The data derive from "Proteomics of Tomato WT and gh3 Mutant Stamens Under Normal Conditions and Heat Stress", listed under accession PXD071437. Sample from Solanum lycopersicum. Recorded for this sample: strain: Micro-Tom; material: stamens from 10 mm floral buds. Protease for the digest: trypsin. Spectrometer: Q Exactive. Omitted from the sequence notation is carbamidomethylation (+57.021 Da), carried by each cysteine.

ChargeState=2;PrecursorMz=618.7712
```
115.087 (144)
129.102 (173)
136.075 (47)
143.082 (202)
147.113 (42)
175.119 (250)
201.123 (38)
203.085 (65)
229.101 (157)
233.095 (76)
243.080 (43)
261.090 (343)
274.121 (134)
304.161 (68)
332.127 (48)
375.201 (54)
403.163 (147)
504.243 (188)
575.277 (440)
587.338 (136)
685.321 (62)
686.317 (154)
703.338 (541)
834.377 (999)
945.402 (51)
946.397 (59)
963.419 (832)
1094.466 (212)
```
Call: AAMEMQAEAER (0.99)
Modifications: none; Elemental formula: C48H81N15O19S2; Monoisotopic mass: 1235.5275 Da; Matched intensity: 90%; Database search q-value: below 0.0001; Organism: Solanum lycopersicum; Neutral mass: 1235.528 Da
Assigned peaks:
m/z 115.087: a2
m/z 143.082: b2
m/z 175.119: y1
m/z 203.085: int. AM
m/z 233.095: int. ME-CO
m/z 243.080: int. ME-H2O
m/z 261.090: int. ME
m/z 274.121: b3
m/z 304.161: y2
m/z 332.127: int. AME
m/z 375.201: y3
m/z 403.163: b4
m/z 504.243: y4
m/z 575.277: y5
m/z 685.321: y6-H2O
m/z 686.317: y6-NH3
m/z 703.338: y6
m/z 834.377: y7
m/z 945.402: y8-H2O
m/z 946.397: y8-NH3
m/z 963.419: y8
m/z 1094.466: y9